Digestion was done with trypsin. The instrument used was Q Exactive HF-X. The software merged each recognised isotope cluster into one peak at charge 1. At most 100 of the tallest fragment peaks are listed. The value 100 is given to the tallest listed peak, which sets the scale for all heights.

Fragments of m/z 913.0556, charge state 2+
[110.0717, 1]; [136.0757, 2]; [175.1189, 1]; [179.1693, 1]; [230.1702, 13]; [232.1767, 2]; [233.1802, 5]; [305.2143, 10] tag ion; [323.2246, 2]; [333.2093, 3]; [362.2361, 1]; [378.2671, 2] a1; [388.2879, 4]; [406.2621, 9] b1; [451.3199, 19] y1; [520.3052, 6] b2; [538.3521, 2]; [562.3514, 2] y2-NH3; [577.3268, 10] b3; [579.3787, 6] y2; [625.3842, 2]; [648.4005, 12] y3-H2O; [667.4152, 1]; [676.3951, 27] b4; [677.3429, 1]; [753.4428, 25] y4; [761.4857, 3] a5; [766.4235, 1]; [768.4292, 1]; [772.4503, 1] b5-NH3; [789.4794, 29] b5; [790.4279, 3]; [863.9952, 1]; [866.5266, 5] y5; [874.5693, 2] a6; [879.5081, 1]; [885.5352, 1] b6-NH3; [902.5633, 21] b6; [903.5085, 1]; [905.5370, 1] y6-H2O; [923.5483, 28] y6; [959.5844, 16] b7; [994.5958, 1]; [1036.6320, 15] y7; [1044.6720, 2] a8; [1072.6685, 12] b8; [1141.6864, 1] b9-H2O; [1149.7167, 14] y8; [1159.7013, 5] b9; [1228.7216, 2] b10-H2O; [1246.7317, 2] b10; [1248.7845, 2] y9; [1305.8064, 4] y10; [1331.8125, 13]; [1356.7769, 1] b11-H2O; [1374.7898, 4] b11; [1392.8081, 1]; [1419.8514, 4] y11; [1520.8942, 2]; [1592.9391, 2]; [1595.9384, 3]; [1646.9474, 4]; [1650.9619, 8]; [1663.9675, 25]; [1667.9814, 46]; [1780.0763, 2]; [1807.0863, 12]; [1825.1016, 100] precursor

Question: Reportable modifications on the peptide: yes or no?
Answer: Yes, this peptide carries a TMTpro tag on the N-terminus and a TMTpro tag on K12.

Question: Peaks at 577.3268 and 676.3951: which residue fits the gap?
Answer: Gap: 99.0683 | Match: valine (V) | Residue mass: 99.0684

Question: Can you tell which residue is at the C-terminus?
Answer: It is lysine (K).

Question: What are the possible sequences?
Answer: [TMTpro]-TNGVLLGISSQK[TMTpro]
P(correct): 0.99
Runners-up: nothing close

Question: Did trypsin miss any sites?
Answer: It has none.